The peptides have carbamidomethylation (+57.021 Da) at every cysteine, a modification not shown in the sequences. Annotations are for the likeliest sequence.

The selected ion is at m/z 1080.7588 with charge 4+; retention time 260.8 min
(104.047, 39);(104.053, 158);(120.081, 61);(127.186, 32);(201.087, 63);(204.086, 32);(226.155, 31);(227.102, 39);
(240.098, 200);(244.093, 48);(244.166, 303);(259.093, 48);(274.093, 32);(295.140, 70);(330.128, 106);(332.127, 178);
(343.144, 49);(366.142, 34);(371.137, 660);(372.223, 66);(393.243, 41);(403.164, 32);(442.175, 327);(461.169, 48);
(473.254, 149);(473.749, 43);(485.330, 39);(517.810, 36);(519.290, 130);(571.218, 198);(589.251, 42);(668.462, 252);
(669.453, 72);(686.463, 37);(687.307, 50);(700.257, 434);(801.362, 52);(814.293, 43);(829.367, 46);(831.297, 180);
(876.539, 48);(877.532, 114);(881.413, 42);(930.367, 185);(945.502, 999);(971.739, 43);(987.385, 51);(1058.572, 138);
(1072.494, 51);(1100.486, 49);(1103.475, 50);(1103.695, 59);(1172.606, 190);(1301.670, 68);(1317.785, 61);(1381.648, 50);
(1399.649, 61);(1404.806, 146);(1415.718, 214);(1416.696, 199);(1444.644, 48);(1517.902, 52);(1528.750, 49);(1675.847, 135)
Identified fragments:
  244.166 y2 +PK
  372.223 y4 +GA
  519.290 y5 +F
  945.502 y9
  473.254 y9^2
  1058.572 y10 +L
  1301.670 y12 +EN
  1415.718 y13 +N
  1675.847 y15 +FL
  240.098 b2 +[-17.0265]-QQ
  371.137 b3 +M
  442.175 b4 +A
  571.218 b5 +E
  700.257 b6 +E
  831.297 b7 +M
  930.367 b8 +V
  226.155 y2-H2O
  343.144 a3
  201.087 int. AE
  227.102 int. PE
  244.093 int. NE
  259.093 int. EE
  330.128 int. AEE
  332.127 int. MAE
  403.164 int. AAEM
  461.169 int. MAEE
  104.053 imm(M)
  120.081 imm(F)
Top candidate: [-17.0265]-QQMAEEMVEAAGEDERELAAEMAAAFLNENLPESIFGAPK
Probability: 0.90
Modified residues: cyclisation to pyroglutamate on the N-terminus; Mass error: +8.2 ppm; Bond coverage: 15 of 39; Protein match: Splicing factor 3B subunit 3 (SF3B3, Q15393); Organism: Homo sapiens; Neutral mass: 4319.006 Da; Order not fixed by the main ion series: Q1-Q2, E9-A25, F26-L27, E29-N30, P32-I35, G37-A38, P39-K40

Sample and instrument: Origin (species): Homo sapiens. Sample conditions: strain: HCT116; material: cells; medium: SILAC RPMI 1640 with dialysed fetal bovine serum; method: triple SILAC, Q Exactive DDA Top12 proteome. Protease for the digest: trypsin. Ion dissociation was performed by HCD.